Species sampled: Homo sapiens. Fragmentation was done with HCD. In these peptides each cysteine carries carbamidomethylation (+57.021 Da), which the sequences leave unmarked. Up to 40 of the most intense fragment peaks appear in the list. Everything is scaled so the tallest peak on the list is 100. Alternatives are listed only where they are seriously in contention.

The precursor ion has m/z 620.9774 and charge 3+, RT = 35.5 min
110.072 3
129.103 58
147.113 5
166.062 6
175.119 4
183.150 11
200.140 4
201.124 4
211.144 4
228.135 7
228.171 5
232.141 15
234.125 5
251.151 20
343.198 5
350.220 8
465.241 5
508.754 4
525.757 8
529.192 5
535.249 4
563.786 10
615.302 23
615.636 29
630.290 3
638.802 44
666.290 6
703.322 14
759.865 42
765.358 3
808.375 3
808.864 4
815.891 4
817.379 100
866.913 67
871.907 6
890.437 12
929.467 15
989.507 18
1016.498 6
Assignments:
* 175.119 = y1 +R
* 232.141 = y2 +G
* 535.249 = y5 +SSE
* 666.290 = y6 +M
* 765.358 = y7 +V
* 525.757 = y9²⁺ +RE
* 638.802 = y11²⁺ +PE
* 703.322 = y12²⁺ +E
* 759.865 = y13²⁺ +L
* 817.379 = y14²⁺ +D
* 866.913 = y15²⁺ +V
* 228.171 = b2 +KV
* 343.198 = b3 +D
* 630.290 = y11-NH3²⁺
* 808.375 = y14-H2O²⁺
* 808.864 = y14-NH3²⁺
* 211.144 = b2-NH3
* 615.302 = prec-NH3³⁺
* 615.636 = prec-NH3³⁺+i
Proposed sequence: KVDLEPEREVMSSEGR
Estimated probability: 99%
PTMs: none | Formula: C76H129N23O29S | Bond coverage: 11 of 15 | Observed mass: 1859.910 Da | Residues whose order the peaks leave open: P6-E7, R8-E9, S12-E14